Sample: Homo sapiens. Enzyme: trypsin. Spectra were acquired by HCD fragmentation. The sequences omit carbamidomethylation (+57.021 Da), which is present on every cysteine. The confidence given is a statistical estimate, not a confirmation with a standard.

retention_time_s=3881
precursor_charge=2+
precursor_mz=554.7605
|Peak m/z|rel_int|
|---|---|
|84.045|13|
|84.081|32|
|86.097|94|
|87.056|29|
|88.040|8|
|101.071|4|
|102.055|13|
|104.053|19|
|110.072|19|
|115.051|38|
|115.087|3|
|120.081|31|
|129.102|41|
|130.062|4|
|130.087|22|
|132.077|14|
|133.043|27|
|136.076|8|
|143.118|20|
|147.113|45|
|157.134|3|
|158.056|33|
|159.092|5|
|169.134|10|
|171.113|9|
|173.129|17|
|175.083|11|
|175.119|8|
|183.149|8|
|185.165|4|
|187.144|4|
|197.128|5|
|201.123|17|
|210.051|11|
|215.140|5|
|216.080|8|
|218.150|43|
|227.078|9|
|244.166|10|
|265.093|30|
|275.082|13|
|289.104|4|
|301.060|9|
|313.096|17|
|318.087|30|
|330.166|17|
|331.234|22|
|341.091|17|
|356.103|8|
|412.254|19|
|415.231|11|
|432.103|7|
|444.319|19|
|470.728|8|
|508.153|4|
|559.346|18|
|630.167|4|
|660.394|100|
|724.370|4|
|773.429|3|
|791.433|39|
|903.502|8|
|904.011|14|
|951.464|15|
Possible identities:
  (+43.01)-NCMTDLLAK: 99%
Modifications: carbamylation on the N-terminus
Theoretical neutral mass: 1107.5053 Da
Mass error: +1.1 ppm
Bond coverage: 8 of 8
Source protein: Receptor expression-enhancing protein 5 (REEP5, Q00765)
Order not shown by the fragments: none
Marked peaks: 147.11 is y_1, 218.15 is y_2, 331.23 is y_3, 444.32 is y_4, 559.35 is y_5, 660.39 is y_6, 791.43 is y_7, 951.46 is y_8, 158.06 is b_1, 318.09 is b_2, 129.10 is y_1-H2O, 130.09 is y_1-NH3, 201.12 is y_2-NH3, 773.43 is y_7-H2O, 301.06 is b_2-NH3, 432.10 is b_3-NH3, 130.06 is a_1, 330.17 is TDL internal, 508.15 is CMTD internal, 84.08 is immonium K-NH3, 86.10 is immonium L/I, 87.06 is immonium N, 88.04 is immonium D, 104.05 is immonium M, 133.04 is immonium C(cam)